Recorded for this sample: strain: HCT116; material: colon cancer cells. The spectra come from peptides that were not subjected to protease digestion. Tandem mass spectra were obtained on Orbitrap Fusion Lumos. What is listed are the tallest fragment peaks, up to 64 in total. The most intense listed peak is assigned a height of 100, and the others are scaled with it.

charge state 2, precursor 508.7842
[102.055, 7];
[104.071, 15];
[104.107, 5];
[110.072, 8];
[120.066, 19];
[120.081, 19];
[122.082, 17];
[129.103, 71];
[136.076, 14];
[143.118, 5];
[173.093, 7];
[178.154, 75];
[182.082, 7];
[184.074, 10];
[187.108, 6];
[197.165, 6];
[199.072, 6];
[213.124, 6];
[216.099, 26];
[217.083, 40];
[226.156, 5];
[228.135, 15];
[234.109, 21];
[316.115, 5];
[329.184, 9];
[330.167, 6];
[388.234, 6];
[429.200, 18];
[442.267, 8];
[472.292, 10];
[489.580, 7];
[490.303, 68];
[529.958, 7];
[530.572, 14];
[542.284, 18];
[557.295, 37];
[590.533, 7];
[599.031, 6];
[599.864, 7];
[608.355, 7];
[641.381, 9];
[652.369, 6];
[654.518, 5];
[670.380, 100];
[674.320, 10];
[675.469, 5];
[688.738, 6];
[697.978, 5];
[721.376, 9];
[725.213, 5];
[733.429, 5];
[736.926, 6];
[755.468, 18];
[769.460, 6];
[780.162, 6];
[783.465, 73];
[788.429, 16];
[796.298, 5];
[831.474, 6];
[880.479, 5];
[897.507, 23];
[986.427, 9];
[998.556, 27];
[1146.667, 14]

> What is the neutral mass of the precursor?
1015.554 Da, calculated as (m/z − 1.00728) × 2.

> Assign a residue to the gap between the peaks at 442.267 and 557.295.
Measured gap 115.028 versus residue mass 115.027: a match to aspartate (D).

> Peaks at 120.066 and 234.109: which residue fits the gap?
Observed 114.043, residue mass 114.043, matched to asparagine (N).

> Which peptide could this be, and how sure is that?
KLAEDILNT, probability 0.85; alternatively KPTETLLNT, probability 0.10
Another sequence also explains some of the peaks.

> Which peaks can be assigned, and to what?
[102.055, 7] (y1-H2O);
[104.071, 15] (?);
[104.107, 5] (?);
[110.072, 8] (?);
[120.066, 19] (y1);
[120.081, 19] (?);
[122.082, 17] (?);
[129.103, 71] (?);
[136.076, 14] (?);
[143.118, 5] (?);
[173.093, 7] (?);
[178.154, 75] (?);
[182.082, 7] (?);
[184.074, 10] (?);
[187.108, 6] (?);
[197.165, 6] (?);
[199.072, 6] (?);
[213.124, 6] (b4-NH3²⁺);
[216.099, 26] (y2-H2O);
[217.083, 40] (y2-NH3);
[226.156, 5] (?);
[228.135, 15] (?);
[234.109, 21] (y2);
[316.115, 5] (internal AED);
[329.184, 9] (y3-H2O);
[330.167, 6] (y3-NH3);
[388.234, 6] (?);
[429.200, 18] (internal LAED);
[442.267, 8] (b4);
[472.292, 10] (?);
[489.580, 7] (?);
[490.303, 68] (?);
[529.958, 7] (?);
[530.572, 14] (?);
[542.284, 18] (?);
[557.295, 37] (b5);
[590.533, 7] (?);
[599.031, 6] (?);
[599.864, 7] (?);
[608.355, 7] (?);
[641.381, 9] (?);
[652.369, 6] (b6-H2O);
[654.518, 5] (?);
[670.380, 100] (b6);
[674.320, 10] (?);
[675.469, 5] (?);
[688.738, 6] (?);
[697.978, 5] (?);
[721.376, 9] (?);
[725.213, 5] (?);
[733.429, 5] (?);
[736.926, 6] (?);
[755.468, 18] (a7);
[769.460, 6] (?);
[780.162, 6] (?);
[783.465, 73] (b7);
[788.429, 16] (?);
[796.298, 5] (?);
[831.474, 6] (?);
[880.479, 5] (b8-NH3);
[897.507, 23] (b8);
[986.427, 9] (?);
[998.556, 27] (?);
[1146.667, 14] (?)